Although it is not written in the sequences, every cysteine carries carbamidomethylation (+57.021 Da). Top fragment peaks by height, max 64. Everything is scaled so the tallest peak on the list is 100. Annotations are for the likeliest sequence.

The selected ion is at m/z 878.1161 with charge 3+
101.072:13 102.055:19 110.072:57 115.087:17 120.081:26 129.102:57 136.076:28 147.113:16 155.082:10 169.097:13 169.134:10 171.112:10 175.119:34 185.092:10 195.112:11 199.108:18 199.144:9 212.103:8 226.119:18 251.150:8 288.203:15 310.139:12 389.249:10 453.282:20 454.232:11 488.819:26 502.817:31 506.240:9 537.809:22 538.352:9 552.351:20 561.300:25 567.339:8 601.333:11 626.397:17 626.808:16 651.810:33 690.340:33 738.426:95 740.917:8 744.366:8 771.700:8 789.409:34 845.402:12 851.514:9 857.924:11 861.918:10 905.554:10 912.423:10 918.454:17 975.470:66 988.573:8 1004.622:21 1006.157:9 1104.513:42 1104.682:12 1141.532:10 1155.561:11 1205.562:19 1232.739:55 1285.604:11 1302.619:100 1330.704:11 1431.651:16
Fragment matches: 175.119 (y1+), 288.203 (y2+), 561.300 (y5+), 690.340 (y6+), 789.409 (y7+), 918.454 (y8+), 975.470 (y9+), 1104.513 (y10+), 1205.562 (y11+), 1302.619 (y12+), 651.810 (y12++), 1431.651 (y13+), 626.397 (b5+), 601.333 (b10++), 1330.704 (b11+), 1285.604 (y12-NH3+), 905.554 (b8-H3PO4+), 453.282 (b8-H3PO4++), 1004.622 (b9-H3PO4+), 502.817 (b9-H3PO4++), 552.351 (b10-H3PO4++), 1232.739 (b11-H3PO4+), 171.112 (int. PT-CO), 199.108 (int. PT), 199.144 (int. VV), 102.055 (imm E)
Possible identities:
  LKDRLPS[+79.9663]IVVEPTEGEVESGELR | 99%
Molecular formula: C110H187N30O42P | Theoretical neutral mass: 2631.3157 Da | Mass error: +4.1 ppm | Share of listed intensity explained: 52% | Bonds covered: 12 of 22 | Protein match: Protein LBH (LBH, Q53QV2) | Precursor neutral mass: 2631.326 Da

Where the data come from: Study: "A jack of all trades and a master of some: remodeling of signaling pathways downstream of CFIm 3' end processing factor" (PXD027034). Source species: Homo sapiens. Sample conditions: material: cultured cells (cell line). These spectra were measured on Q Exactive HF.